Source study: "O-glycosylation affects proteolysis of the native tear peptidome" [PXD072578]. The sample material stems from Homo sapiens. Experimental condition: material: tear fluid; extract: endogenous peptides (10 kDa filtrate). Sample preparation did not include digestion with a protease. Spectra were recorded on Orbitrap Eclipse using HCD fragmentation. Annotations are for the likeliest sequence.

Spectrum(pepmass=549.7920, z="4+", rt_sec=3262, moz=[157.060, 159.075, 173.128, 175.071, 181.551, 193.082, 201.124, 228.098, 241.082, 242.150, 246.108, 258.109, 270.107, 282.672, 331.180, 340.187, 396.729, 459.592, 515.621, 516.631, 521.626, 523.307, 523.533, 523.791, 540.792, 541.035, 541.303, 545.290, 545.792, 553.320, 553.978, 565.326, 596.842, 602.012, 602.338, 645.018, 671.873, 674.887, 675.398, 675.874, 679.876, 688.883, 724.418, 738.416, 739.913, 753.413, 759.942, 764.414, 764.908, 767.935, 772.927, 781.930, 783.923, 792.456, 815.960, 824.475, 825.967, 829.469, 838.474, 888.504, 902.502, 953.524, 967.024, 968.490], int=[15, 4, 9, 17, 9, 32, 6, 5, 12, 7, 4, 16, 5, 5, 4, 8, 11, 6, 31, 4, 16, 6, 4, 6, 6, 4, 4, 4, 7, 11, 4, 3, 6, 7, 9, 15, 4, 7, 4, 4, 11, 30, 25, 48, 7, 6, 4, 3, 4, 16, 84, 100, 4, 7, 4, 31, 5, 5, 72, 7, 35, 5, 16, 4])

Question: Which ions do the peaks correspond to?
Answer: 193.082 -> y2, 340.187 -> b6^2, 792.456 -> b7, 396.729 -> b7^2, 523.307 -> b9^2, 596.842 -> b10^2, 688.883 -> b12^2, 459.592 -> b12^3, 738.416 -> b13^2, 781.930 -> b14^2, 521.626 -> b14^3, 838.474 -> b15^2, 902.502 -> b16^2, 602.012 -> b16^3, 967.024 -> b17^2, 645.018 -> b17^3, 175.071 -> y2-H2O, 246.108 -> y3-H2O, 331.180 -> b6-H2O^2, 679.876 -> b12-H2O^2, 772.927 -> b14-H2O^2, 829.469 -> b15-H2O^2, 545.290 -> p-H2O^4, 159.075 -> internal-AS, 173.128 -> internal-LS-CO, 201.124 -> internal-LS, 242.150 -> internal-QL, 258.109 -> internal-QE

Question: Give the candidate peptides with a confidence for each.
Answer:
1. GHRQLSLPRFPSVSLQEASS [secure, 99%]